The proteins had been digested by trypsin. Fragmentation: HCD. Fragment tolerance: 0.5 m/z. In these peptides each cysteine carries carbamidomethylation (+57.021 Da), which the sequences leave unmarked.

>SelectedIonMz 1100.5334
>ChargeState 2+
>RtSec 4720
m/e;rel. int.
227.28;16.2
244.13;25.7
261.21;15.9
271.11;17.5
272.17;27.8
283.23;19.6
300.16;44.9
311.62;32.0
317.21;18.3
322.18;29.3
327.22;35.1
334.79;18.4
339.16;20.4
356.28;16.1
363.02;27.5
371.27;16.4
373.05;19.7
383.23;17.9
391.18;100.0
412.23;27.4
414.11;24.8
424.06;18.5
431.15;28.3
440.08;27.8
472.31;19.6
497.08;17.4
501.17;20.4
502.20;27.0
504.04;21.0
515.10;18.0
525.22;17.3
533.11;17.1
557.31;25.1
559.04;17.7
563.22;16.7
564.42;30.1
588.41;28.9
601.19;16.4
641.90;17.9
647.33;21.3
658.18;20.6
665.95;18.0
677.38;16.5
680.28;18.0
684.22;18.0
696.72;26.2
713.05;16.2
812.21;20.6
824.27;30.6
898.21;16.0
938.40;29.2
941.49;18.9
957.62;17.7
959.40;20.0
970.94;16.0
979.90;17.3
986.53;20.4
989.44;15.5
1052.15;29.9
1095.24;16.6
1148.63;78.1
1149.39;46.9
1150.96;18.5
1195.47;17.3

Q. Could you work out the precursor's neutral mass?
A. With 1.00728 as the proton mass, (m/z − 1.00728) × 2 = 2199.052 Da.

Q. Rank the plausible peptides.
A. M[Oxidation]GWLGDFNDPINFLELFR (confidence 0.99)

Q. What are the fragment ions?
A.
322.18  y2
363.02  a3
373.05  b3-H2O
391.18  b3
504.04  b4
533.11  a5
564.42  y4
658.18  b6-H2O
677.38  y5
824.27  y6
938.40  y7
1052.15  b9
1148.63  y9

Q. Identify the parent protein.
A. Oligopeptide-binding protein OppA (oppA, P24141), residues 444 to 461.